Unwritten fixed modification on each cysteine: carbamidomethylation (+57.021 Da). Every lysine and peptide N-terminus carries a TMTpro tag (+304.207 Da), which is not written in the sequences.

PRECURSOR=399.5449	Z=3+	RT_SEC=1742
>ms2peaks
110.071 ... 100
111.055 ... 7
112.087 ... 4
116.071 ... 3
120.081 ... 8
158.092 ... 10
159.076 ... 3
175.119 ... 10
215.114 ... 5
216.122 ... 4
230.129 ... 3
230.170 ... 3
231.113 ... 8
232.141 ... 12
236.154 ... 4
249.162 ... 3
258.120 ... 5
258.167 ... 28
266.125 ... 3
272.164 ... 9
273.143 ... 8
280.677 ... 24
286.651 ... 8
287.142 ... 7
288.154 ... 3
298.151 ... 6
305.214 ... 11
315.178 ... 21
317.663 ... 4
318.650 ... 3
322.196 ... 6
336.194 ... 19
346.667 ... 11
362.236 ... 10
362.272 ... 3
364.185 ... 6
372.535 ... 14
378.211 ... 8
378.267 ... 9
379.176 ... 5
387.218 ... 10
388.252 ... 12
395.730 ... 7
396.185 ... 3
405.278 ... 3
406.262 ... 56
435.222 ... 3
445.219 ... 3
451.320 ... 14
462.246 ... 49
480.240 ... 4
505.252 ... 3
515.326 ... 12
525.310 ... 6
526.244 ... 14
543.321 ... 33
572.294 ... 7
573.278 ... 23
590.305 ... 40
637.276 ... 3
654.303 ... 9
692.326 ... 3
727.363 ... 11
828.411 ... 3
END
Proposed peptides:
  THQFM[Oxidation]GR | almost certain
Molecular formula: C45[13C]7H82N14[15N]2O14S | Calculated monoisotopic mass: 1195.6093 Da | Explained intensity: 64% | Bond coverage: 6 of 6 | Neutral mass: 1195.613 Da
What each peak is: 110.071 imm(H), 112.087 imm(R-NH3), 120.081 imm(F), 158.092 y1-NH3, 175.119 y1, 215.114 y2-NH3, 232.141 y2, 266.125 internal HQ, 272.164 b2++, 305.214 tag ion, 315.178 y3-CH4SO, 336.194 b3++, 364.185 y6-CH4SO++, 378.211 precursor-CH4SO+++, 378.267 a1, 379.176 y3, 396.185 y6++, 406.262 b1, 462.246 y4-CH4SO, 515.326 a2, 525.310 b2-H2O, 526.244 y4, 543.321 b2, 590.305 y5-CH4SO, 637.276 y5-NH3, 654.303 y5, 727.363 y6-CH4SO

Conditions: The study covers Acyrthosiphon pisum and Mus musculus. Recorded for this sample: material: tissue membrane protein fraction (pooled TMT mix of six tissues); tmt channels: kidney, heart, brain, liver, brown adipose tissue, white adipose tissue (2 replicates each), tissue mixture; extract: SDC-ACE enriched de-palmitoylated peptides; method: TMTpro labelling, high pH RP fractionation, Orbitrap Exploris 480, HCD; fraction: high pH fraction 04. Proteolytic enzyme: trypsin. MS2 fragmentation method: HCD.